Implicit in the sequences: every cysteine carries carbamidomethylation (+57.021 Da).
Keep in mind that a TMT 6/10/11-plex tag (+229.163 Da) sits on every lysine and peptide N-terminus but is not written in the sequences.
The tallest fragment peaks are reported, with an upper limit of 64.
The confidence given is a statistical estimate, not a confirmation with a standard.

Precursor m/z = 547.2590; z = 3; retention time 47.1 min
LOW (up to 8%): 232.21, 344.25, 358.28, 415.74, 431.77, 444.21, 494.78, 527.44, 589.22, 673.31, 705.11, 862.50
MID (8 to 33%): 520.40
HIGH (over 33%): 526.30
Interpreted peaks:
  526.30 b8++
  673.31 y6-NH3
Proposed peptides:
* AAMEM(ox)NGTEIDGR, 0.30
* AAM(ox)EMNGTEIDGR, 0.30
These differ only in where the modification sits.
Precursor neutral mass: 1638.755 Da

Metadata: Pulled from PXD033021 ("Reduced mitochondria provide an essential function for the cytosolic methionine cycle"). Taxonomy: Paratrimastix pyriformis. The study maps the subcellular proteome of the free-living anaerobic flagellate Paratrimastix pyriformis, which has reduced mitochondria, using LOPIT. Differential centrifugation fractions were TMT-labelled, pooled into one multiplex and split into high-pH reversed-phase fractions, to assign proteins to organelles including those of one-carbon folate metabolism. Recorded for this sample: material: cells; tmt channels: differential centrifugation subcellular fractions (LOPIT). The proteins underwent trypsin digestion. Fragmentation by CID; spectra measured on Orbitrap Fusion. The fragment scans are low resolution (about ±0.5 m/z).